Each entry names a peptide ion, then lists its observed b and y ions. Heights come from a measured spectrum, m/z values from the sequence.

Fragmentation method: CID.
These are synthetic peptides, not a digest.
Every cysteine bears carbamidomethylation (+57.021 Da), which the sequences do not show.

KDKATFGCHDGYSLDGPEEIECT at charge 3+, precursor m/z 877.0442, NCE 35
244.129	1	b2
280.096	52	y2
346.192	2	b6^2
372.224	9	b3
409.139	43	y3
443.261	9	b4
454.718	5	b8^2
522.223	23	y4
523.248	54	b9^2
544.309	21	b5
580.761	168	b10^2
609.272	19	b11^2
651.265	27	y5
690.804	41	b12^2
691.377	88	b6
734.320	64	b13^2
748.399	22	b7
790.862	183	b14^2
848.375	735	b15^2
876.886	1	b16^2
908.429	29	b8
925.412	20	b17^2
934.382	198	y8
941.367	11	y16^2
969.878	27	y17^2
989.934	159	b18^2
1043.412	22	y18^2
1045.488	73	b9
1049.409	54	y9
1054.455	393	b19^2
1093.936	37	y19^2
1110.997	734	b20^2
1160.515	25	b10
1162.493	40	y10
1175.518	999	b21^2
1193.502	58	y21^2
1217.537	9	b11
1249.525	25	y11
1251.015	35	y22^2
1255.534	96	b22^2
1380.600	3	b12
1412.589	16	y12
1467.632	4	b13
1469.610	35	y13
1580.716	1	b14
1584.637	8	y14
1695.743	12	b15
1721.696	4	y15
1849.817	1	b17

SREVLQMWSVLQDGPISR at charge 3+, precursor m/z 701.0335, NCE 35
236.629	6	b4^2
236.648	6	y4^2
244.140	14	b2
262.151	238	y2
357.201	40	b6^2
373.183	28	b3
375.235	12	y3
386.701	110	y7^2
422.721	30	b7^2
443.243	122	y8^2
472.251	637	b4
472.288	637	y4
492.777	45	y9^2
515.761	66	b8^2
529.309	677	y5
536.293	24	y10^2
559.277	161	b9^2
585.336	62	b5
608.811	374	b10^2
629.333	55	y11^2
644.336	579	y6
665.353	388	b11^2
694.853	28	y12^2
713.394	65	b6
729.382	448	b12^2
758.882	64	y13^2
772.395	678	y7
786.896	999	b13^2
815.406	581	b14^2
815.424	581	y14^2
844.435	92	b7
863.933	16	b15^2
864.959	13	y15^2
885.479	347	y8
920.475	712	b16^2
929.480	11	y16^2
963.991	150	b17^2
984.547	64	y9
1007.531	3	y17^2
1030.514	102	b8
1071.579	105	y10
1117.546	61	b9
1216.614	127	b10
1257.659	12	y11
1329.698	47	b11
1388.699	4	y12

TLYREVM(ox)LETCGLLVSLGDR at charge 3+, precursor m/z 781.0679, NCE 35
274.145	14	y5^2
290.146	108	y2
332.177	21	b5^2
347.167	278	y3
378.202	18	b3
380.222	19	y7^2
455.229	45	b7^2
460.251	378	y4
465.274	25	y9^2
534.303	38	b4
545.290	82	y10^2
547.283	969	y5
576.292	102	b9^2
595.814	81	y11^2
626.816	107	b10^2
646.352	731	y6
660.335	56	y12^2
663.346	31	b5
706.831	115	b11^2
735.342	266	b12^2
759.436	625	y7
762.414	232	b6
790.395	21	y14^2
791.884	282	b13^2
839.929	392	y15^2
848.426	757	b14^2
872.520	110	y8
897.960	999	b15^2
904.450	50	y16^2
909.450	125	b7
929.541	157	y9
941.476	396	b16^2
998.018	166	b17^2
1022.534	99	b8
1064.032	41	y18^2
1089.572	155	y10
1120.574	22	y19^2
1151.577	104	b9
1190.620	62	y11
1252.624	22	b10
1319.662	48	y12
1412.655	5	b11
1432.746	11	y13
1469.676	12	b12
1582.760	2	b13
1794.913	1	b15

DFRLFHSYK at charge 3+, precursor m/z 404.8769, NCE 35
147.113	142	y1
199.108	11	y3^2
210.106	16	b3^2
263.103	44	b2
267.637	469	y4^2
310.176	101	y2
340.182	88	b5^2
341.171	112	y5^2
397.208	999	y3
408.711	92	b6^2
419.204	115	b3
452.227	269	b7^2
475.764	338	y7^2
532.288	298	b4
533.759	441	b8^2
534.267	638	y4
549.298	132	y8^2
679.356	454	b5
681.336	74	y5
794.420	6	y6
816.415	29	b6
903.447	13	b7

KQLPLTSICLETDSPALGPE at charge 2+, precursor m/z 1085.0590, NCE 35
302.135	16	y3
370.245	124	b3
415.219	174	y4
467.298	21	b4
486.256	27	y5
580.382	176	b5
583.309	724	y6
642.355	81	b11^2
670.341	434	y7
681.429	211	b6
750.392	77	b13^2
768.461	182	b7
785.368	120	y8
793.908	41	b14^2
842.435	49	b15^2
877.953	367	b16^2
881.545	871	b8
886.415	378	y9
934.495	916	b17^2
963.006	621	b18^2
1011.532	158	b19^2
1015.458	427	y10
1041.576	391	b9
1128.542	170	y11
1154.660	754	b10
1283.703	999	b11
1288.573	563	y12
1384.750	286	b12
1401.657	88	y13
1488.689	141	y14
1499.777	799	b13
1586.809	878	b14
1589.736	124	y15
1683.862	32	b15
1702.820	12	y16
1754.899	477	b16
1799.873	337	y17
1867.983	667	b17
1912.957	51	y18
1925.005	466	b18

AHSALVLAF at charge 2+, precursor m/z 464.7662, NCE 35
166.086	358	y1
184.090	2	b4^2
209.103	2	b2
237.123	202	y2
290.166	2	b6^2
296.135	2	b3
346.708	104	b7^2
350.207	154	y3
367.172	10	b4
382.227	999	b8^2
429.248	9	y8^2
449.276	39	y4
480.257	35	b5
562.360	5	y5
579.325	219	b6
633.397	3	y6
692.409	366	b7
720.429	2	y7
763.446	715	b8
857.488	1	y8

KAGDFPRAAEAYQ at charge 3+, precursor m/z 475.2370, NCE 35
147.076	389	y1
200.139	2	b2
257.161	2	b3
260.132	1	b5^2
310.140	201	y2
372.188	52	b4
381.177	33	y3
386.709	34	b7^2
404.701	2	y7^2
422.227	5	b8^2
453.227	17	y8^2
457.746	79	b9^2
510.219	17	y4
519.256	5	b5
522.267	145	b10^2
526.762	35	y9^2
557.786	999	b11^2
581.257	52	y5
584.275	4	y10^2
648.304	115	y12^2
652.294	10	y6
772.410	1	b7
808.395	2	y7
905.448	2	y8
914.484	1	b9
1052.516	1	y9
1114.564	2	b11

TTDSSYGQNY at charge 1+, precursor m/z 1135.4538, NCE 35
318.130	1	b3
405.162	30	b4
424.183	68	y3
481.204	198	y4
492.194	34	b5
644.267	524	y5
655.257	311	b6
712.278	81	b7
731.299	286	y6
818.332	270	y7
840.337	805	b8
933.358	267	y8
954.380	999	b9
1034.406	31	y9

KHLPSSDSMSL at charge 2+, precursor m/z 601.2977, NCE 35
219.134	148	y2
266.161	104	b2
350.174	18	y3
379.245	595	b3
383.198	6	b7^2
426.714	17	b8^2
437.206	27	y4
476.298	19	b4
492.234	230	b9^2
535.750	831	b10^2
537.250	14	y10^2
552.233	12	y5
563.330	23	b5
639.265	15	y6
650.362	33	b6
726.297	21	y7
765.389	136	b7
823.350	999	y8
852.421	70	b8
936.434	167	y9
983.461	344	b9
1070.494	33	b10
1073.493	12	y10

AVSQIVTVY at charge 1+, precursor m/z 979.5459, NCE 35
281.150	2	y2
382.197	10	y3
386.203	5	b4
481.266	32	y4
499.287	61	b5
594.350	13	y5
598.356	181	b6
699.404	229	b7
722.408	6	y6
798.472	999	b8
809.440	13	y7
908.509	2	y8

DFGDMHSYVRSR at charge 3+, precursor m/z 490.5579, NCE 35
175.119	26	y1
209.630	1	y3^2
259.164	1	y4^2
262.151	2	y2
263.103	53	b2
320.124	10	b3
340.696	8	y5^2
352.129	1	b6^2
384.212	35	y6^2
395.645	1	b7^2
418.252	5	y3
435.151	14	b4
452.741	300	y7^2
517.320	1	y4
518.261	115	y8^2
526.711	1	b9^2
566.192	4	b5
575.775	42	y9^2
604.285	999	y10^2
604.761	999	b10^2
648.277	1	b11^2
677.820	8	y11^2
680.384	1	y5
703.250	7	b6
767.416	1	y6
790.282	2	b7
953.346	1	b8

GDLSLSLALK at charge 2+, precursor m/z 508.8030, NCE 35
147.113	29	y1
173.056	49	b2
260.197	137	y2
266.179	2	y5^2
286.140	230	b3
322.721	6	y6^2
331.234	153	y3
366.237	2	y7^2
373.172	270	b4
422.779	586	y8^2
444.318	202	y4
480.292	66	y9^2
486.256	312	b5
531.350	816	y5
573.288	95	b6
644.434	838	y6
686.372	80	b7
731.466	999	y7
757.409	104	b8
844.550	166	y8
870.493	198	b9